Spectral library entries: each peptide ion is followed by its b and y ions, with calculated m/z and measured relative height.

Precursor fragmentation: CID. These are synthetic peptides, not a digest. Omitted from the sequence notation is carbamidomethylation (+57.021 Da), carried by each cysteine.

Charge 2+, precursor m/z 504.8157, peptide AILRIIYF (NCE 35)
[166.0863,13] = y1
[185.1284,3] = b2
[329.1496,87] = y2
[340.7445,2] = b6++
[422.2762,18] = b7++
[442.2336,3] = y3
[454.3136,3] = b4
[555.3177,2] = y4
[567.3977,5] = b5
[680.4818,100] = b6
[711.4188,2] = y5
[824.5029,12] = y6
[843.5451,41] = b7

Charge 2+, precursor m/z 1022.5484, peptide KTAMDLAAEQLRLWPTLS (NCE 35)
[417.2344,28] = y4
[432.2275,1] = b4
[547.2545,10] = b5
[603.3137,12] = y5
[660.3385,7] = b6
[664.8532,3] = b12++
[716.3978,1] = y6
[721.3952,6] = b13++
[731.3756,10] = b7
[749.4248,2] = y13++
[802.4128,9] = b8
[806.9383,2] = y14++
[814.4349,51] = b14++
[862.9612,14] = b15++
[872.4988,24] = y7
[913.4851,25] = b16++
[931.4553,10] = b9
[958.5009,2] = y17++
[970.0271,100] = b17++
[985.5829,18] = y8
[1059.5139,6] = b10
[1113.6415,18] = y9
[1172.5980,14] = b11
[1242.6841,21] = y10
[1313.7212,34] = y11
[1328.6991,15] = b12
[1384.7583,24] = y12
[1441.7832,24] = b13
[1497.8424,25] = y13
[1612.8694,6] = y14
[1627.8624,87] = b14
[1743.9098,3] = y15
[1814.9469,4] = y16
[1915.9946,2] = y17

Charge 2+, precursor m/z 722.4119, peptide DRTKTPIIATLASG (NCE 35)
[234.1084,1] = y3
[272.1353,3] = b2
[347.1925,2] = y4
[373.1830,2] = b3
[406.7349,2] = b7++
[448.2402,6] = y5
[463.2769,8] = b8++
[498.7955,16] = b9++
[501.2780,18] = b4
[519.2773,17] = y6
[536.3240,7] = y11++
[549.3193,34] = b10++
[586.8479,1] = y12++
[602.3256,22] = b5
[605.8613,67] = b11++
[632.3614,95] = y7
[641.3799,63] = b12++
[664.8984,53] = y13++
[684.8959,100] = b13++
[812.4625,32] = b7
[842.4982,17] = y9
[925.5466,55] = b8
[943.5459,3] = y10
[996.5837,46] = b9
[1071.6409,5] = y11
[1097.6313,15] = b10
[1172.6885,2] = y12
[1210.7155,4] = b11
[1281.7526,1] = b12

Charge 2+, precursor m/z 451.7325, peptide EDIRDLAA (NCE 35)
[161.0921,30] = y2
[245.0768,4] = b2
[274.1761,4] = y3
[358.1609,12] = b3
[371.6901,24] = b6++
[387.2112,2] = y7++
[389.2031,8] = y4
[407.2087,100] = b7++
[545.3042,8] = y5
[658.3882,8] = y6
[742.3730,20] = b6
[813.4101,16] = b7

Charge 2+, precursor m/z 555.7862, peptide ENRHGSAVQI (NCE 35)
[260.1605,14] = y2
[359.2289,4] = y3
[376.6754,4] = b7++
[400.1939,4] = b3
[426.2096,18] = b8++
[490.2389,100] = b9++
[491.2649,12] = y9++
[537.2528,11] = b4
[574.3195,1] = y6
[594.2743,4] = b5
[681.3063,4] = b6
[711.3784,4] = y7
[752.3434,7] = b7
[851.4119,40] = b8
[867.4796,1] = y8

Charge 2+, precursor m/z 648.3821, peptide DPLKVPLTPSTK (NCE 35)
[326.1711,7] = b3
[432.2453,7] = y4
[454.2660,7] = b4
[485.8002,4] = y9++
[533.2930,2] = y5
[542.3422,3] = y10++
[553.3344,16] = b5
[590.8687,100] = y11++
[743.4298,52] = y7
[842.4982,25] = y8
[864.5189,4] = b8
[970.5931,8] = y9

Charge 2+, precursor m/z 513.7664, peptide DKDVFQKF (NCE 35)
[166.0863,24] = y1
[229.6159,1] = b4++
[244.1292,14] = b2
[294.1812,34] = y2
[303.1501,2] = b5++
[359.1561,24] = b3
[367.1794,4] = b6++
[392.2054,2] = y6++
[422.2398,25] = y3
[431.2269,28] = b7++
[456.2529,100] = y7++
[458.2245,42] = b4
[569.3082,47] = y4
[605.2930,20] = b5
[668.3766,33] = y5
[733.3515,39] = b6
[783.4036,70] = y6
[861.4465,33] = b7

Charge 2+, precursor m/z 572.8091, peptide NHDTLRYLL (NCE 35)
[234.5955,7] = b4++
[252.1091,13] = b2
[282.6788,3] = y4++
[367.1360,5] = b3
[369.1881,2] = b6++
[408.2493,1] = y3
[450.7198,17] = b7++
[468.1837,2] = b4
[507.2618,48] = b8++
[515.7877,19] = y8++
[564.3504,100] = y4
[581.2678,1] = b5
[677.4344,3] = y5
[737.3689,3] = b6
[778.4822,10] = y6
[893.5091,26] = y7
[900.4323,3] = b7
[1013.5163,1] = b8

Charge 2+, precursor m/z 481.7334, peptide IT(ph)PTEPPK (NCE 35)
[147.1128,2] = y1
[244.1656,2] = y2
[295.1053,36] = b2
[334.6843,13] = y6++
[341.2183,44] = y3
[392.1581,1] = b3
[425.1913,2] = y7++
[470.2609,3] = y4
[571.3086,3] = y5
[622.2484,10] = b5
[668.3614,100] = y6
[719.3011,1] = b6
[816.3539,2] = b7
[849.3754,4] = y7

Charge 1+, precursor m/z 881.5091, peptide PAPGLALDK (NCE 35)
[375.2238,2] = y3
[436.2554,4] = b5
[446.2609,5] = y4
[507.2926,11] = b6
[559.3450,2] = y5
[616.3665,2] = y6
[620.3766,13] = b7
[713.4192,100] = y7
[735.4036,28] = b8
[784.4564,4] = y8

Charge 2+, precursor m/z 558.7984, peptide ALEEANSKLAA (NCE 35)
[161.0921,2] = y2
[185.1284,4] = b2
[245.1552,2] = y5++
[274.1761,1] = y3
[314.1711,3] = b3
[402.2711,2] = y4
[422.2140,1] = b8++
[443.2137,4] = b4
[466.7378,4] = y9++
[478.7560,20] = b9++
[489.3031,4] = y5
[514.2507,100] = b5
[523.2798,4] = y10++
[603.3461,7] = y6
[628.2937,3] = b6
[674.3832,6] = y7
[715.3257,3] = b7
[803.4258,5] = y8
[843.4207,8] = b8
[932.4683,3] = y9
[956.5048,24] = b9
[1027.5419,2] = b10